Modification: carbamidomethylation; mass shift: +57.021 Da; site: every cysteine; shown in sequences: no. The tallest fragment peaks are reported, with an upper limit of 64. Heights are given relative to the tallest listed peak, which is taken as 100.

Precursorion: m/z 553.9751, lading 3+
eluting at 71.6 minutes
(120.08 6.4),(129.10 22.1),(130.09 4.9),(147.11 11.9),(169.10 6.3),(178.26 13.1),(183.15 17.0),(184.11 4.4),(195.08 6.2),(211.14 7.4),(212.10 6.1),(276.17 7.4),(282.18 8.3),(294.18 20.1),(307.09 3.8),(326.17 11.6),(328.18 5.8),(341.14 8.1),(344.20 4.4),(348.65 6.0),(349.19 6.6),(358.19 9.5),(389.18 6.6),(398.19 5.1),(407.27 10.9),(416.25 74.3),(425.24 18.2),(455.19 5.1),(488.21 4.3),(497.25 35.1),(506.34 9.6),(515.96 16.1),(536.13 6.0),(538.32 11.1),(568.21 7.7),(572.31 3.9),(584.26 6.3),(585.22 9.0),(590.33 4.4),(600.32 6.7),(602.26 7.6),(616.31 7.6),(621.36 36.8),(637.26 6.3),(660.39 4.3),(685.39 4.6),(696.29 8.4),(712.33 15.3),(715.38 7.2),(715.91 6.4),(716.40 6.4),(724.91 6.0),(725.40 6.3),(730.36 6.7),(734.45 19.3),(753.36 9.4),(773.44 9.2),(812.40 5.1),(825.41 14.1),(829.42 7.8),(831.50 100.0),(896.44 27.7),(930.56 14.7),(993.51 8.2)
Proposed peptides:
1. NPENFKVPLDVIFK (99%)
Modified residues: none | Chemical formula: C79H122N18O21 | Share of listed intensity explained: 67% | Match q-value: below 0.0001 | From protein: Lysosome-associated membrane glycoprotein 2 (Lamp2, P17047) | Taxon: Mus musculus | Observed mass: 1658.903 Da | Stretches of unproven order: none
What each peak is:
(120.08 6.4) <imm. F>,(129.10 22.1) <y1-H2O>,(130.09 4.9) <y1-NH3>,(147.11 11.9) <y1>,(169.10 6.3) <?>,(178.26 13.1) <?>,(183.15 17.0) <?>,(184.11 4.4) <a2>,(195.08 6.2) <b2-NH3>,(211.14 7.4) <?>,(212.10 6.1) <b2>,(276.17 7.4) <y2-H2O>,(282.18 8.3) <?>,(294.18 20.1) <y2>,(307.09 3.8) <?>,(326.17 11.6) <int. PLD>,(328.18 5.8) <int. LDV>,(341.14 8.1) <b3>,(344.20 4.4) <?>,(348.65 6.0) <?>,(349.19 6.6) <?>,(358.19 9.5) <?>,(389.18 6.6) <?>,(398.19 5.1) <?>,(407.27 10.9) <y3>,(416.25 74.3) <y7^2>,(425.24 18.2) <int. VPLD>,(455.19 5.1) <b4>,(488.21 4.3) <int. PENF>,(497.25 35.1) <?>,(506.34 9.6) <y4>,(515.96 16.1) <y13^3>,(536.13 6.0) <?>,(538.32 11.1) <int. PLDVI>,(568.21 7.7) <?>,(572.31 3.9) <?>,(584.26 6.3) <?>,(585.22 9.0) <b5-NH3>,(590.33 4.4) <?>,(600.32 6.7) <?>,(602.26 7.6) <b5>,(616.31 7.6) <int. PENFK>,(621.36 36.8) <y5>,(637.26 6.3) <?>,(660.39 4.3) <y11^2>,(685.39 4.6) <int. PLDVIF>,(696.29 8.4) <?>,(712.33 15.3) <?>,(715.38 7.2) <int. PENFKV>,(715.91 6.4) <y12-H2O^2>,(716.40 6.4) <y12-NH3^2>,(724.91 6.0) <y12^2>,(725.40 6.3) <?>,(730.36 6.7) <b6>,(734.45 19.3) <y6>,(753.36 9.4) <?>,(773.44 9.2) <y13^2>,(812.40 5.1) <b7-NH3>,(825.41 14.1) <?>,(829.42 7.8) <b7>,(831.50 100.0) <y7>,(896.44 27.7) <?>,(930.56 14.7) <y8>,(993.51 8.2) <?>
Apparently also in the isolation window: LPALQMFMR/2 at m/z 553.79, with 211.14 b2, 282.18 b3, 584.26 y4, 712.33 y5, 825.41 y6, 896.44 y7, 993.51 y8

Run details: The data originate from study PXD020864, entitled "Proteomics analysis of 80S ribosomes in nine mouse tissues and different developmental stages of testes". The origin of the sample is Mus musculus. Experimental condition: material: kidney; time: adult; extract: 80S ribosome (monosome) proteins. Protease used: trypsin. Fragmentation was carried out by HCD, with Orbitrap Fusion Lumos as the instrument.